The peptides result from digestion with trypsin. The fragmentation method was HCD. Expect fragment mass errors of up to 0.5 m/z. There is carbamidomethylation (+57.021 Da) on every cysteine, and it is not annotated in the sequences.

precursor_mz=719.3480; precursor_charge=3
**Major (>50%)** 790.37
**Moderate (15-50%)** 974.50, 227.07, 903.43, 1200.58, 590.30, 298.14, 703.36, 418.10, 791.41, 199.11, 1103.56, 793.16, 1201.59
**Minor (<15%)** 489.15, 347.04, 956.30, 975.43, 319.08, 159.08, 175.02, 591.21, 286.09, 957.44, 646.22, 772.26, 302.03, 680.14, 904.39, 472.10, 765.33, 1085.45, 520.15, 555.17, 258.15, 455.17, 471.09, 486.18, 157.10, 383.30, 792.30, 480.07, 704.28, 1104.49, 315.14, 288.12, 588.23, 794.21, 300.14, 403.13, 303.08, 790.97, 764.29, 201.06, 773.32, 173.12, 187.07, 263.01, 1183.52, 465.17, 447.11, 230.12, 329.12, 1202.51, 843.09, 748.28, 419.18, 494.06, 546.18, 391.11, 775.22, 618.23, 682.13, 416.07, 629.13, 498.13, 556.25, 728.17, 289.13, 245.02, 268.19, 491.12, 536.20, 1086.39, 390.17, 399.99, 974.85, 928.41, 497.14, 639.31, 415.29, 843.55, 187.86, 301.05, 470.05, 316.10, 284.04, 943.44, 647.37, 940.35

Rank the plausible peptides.
CWALDFYPEAISLTWQR
Match probability: 0.99

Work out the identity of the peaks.
175.02  y1 +R
489.15  y3 +WQ
590.30  y4 +T
703.36  y5 +L
790.37  y6 +S
903.43  y7 +I
974.50  y8 +A
1103.56  y9 +E
1200.58  y10 +P
347.04  b2 +CW
418.10  b3 +A
646.22  b5 +LD
793.16  b6 +F
956.30  b7 +Y
157.10  y1-H2O
286.09  y2-NH3
319.08  a2
159.08  immonium W
419.18  b3 isotope
591.21  y4 isotope
647.37  b5 isotope
704.28  y5 isotope
794.21  b6 isotope
904.39  y7 isotope
1104.49  y9 isotope
1201.59  y10 isotope

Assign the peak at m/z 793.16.
m/z: 793.16 | Ion: b6 | Description: the first 6 residues (CWALDF), charge 1+